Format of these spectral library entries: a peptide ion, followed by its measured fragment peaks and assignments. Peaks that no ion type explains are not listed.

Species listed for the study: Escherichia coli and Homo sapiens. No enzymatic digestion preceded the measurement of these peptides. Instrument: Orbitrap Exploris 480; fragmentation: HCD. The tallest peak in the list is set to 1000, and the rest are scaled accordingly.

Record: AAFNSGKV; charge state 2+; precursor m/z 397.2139
115.09[632] = a_2
118.09[51] = y_1
120.08[1000] = F immonium
143.08[376] = b_2
186.12[208] = int. GK
191.12[173] = int. AF-CO
202.08[65] = int. NS
219.11[54] = int. AF
246.18[134] = y_2
255.15[35] = int. SGK-H2O
262.12[139] = int. FN
273.16[141] = int. SGK
303.20[159] = y_3
317.66[86] = y_6-NH3++
326.18[102] = y_6++
349.15[46] = int. FNS
372.23[35] = y_4-H2O
387.20[42] = int. NSGK
390.23[361] = y_4
486.27[40] = y_5-H2O
487.25[145] = y_5-NH3
504.28[474] = y_5
633.34[34] = y_6-H2O
634.32[80] = y_6-NH3
651.35[638] = y_6
722.38[214] = y_7
Chance of being right: 99%

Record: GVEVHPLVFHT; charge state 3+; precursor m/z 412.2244
110.07[757] = H immonium
120.08[68] = F immonium
129.10[1000] = a_2
157.10[154] = b_2
183.15[34] = int. PL-CO
211.14[48] = int. PL
237.13[98] = int. VH
239.11[93] = y_2-H2O
257.12[151] = y_2
285.14[57] = int. FH
310.21[61] = int. PLV
348.16[167] = int. EVH-H2O
357.20[35] = y_6++
366.18[229] = int. EVH
386.18[53] = y_3-H2O
404.19[72] = y_3
416.73[59] = y_7-H2O++
425.73[91] = y_7++
457.28[34] = int. PLVF
503.26[40] = y_4
530.78[69] = y_9-H2O++
539.79[31] = y_9++
594.34[120] = int. PLVFH
616.35[41] = y_5
695.39[116] = y_6-H2O
713.40[333] = y_6
Chance of being right: 99%

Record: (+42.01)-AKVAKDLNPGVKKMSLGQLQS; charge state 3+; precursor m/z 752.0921
186.09[237] = int. GQ
201.12[210] = int. SL
216.10[1000] = y_2-H2O
217.08[775] = y_2-NH3
234.11[729] = y_2
242.15[899] = b_2
323.21[418] = b_3-H2O
341.22[673] = b_3
347.19[197] = y_3
412.26[358] = b_4
655.38[187] = b_6
746.42[645] = p-NH3+++
768.46[217] = b_7
805.46[185] = b_15++
862.00[209] = b_16++
882.51[749] = b_8
890.51[272] = b_17++
946.03[256] = b_18-NH3++
954.54[841] = b_18++
957.53[264] = y_18++
1011.08[636] = b_19++
Chance of being right: 99%

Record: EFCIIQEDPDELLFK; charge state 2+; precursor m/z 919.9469
120.08[412] = F immonium
129.10[462] = y_1-H2O
242.15[135] = int. IQ
249.12[360] = a_2
259.11[202] = b_2-H2O
277.12[302] = b_2
294.18[194] = y_2
342.13[119] = int. EDP
362.12[513] = b_3-H2O
380.13[774] = b_3
407.27[149] = y_3
455.21[124] = int. PDEL
465.22[238] = a_4
475.20[197] = b_4-H2O
493.21[371] = b_4
520.35[123] = y_4
568.30[120] = int. PDELL
649.39[157] = y_5
861.47[1000] = y_7
976.50[378] = y_8
1087.52[137] = y_9-H2O
1105.54[463] = y_9
1215.59[148] = y_10-H2O
1216.58[474] = y_10-NH3
1233.60[467] = y_10
1346.69[521] = y_11
Chance of being right: 99%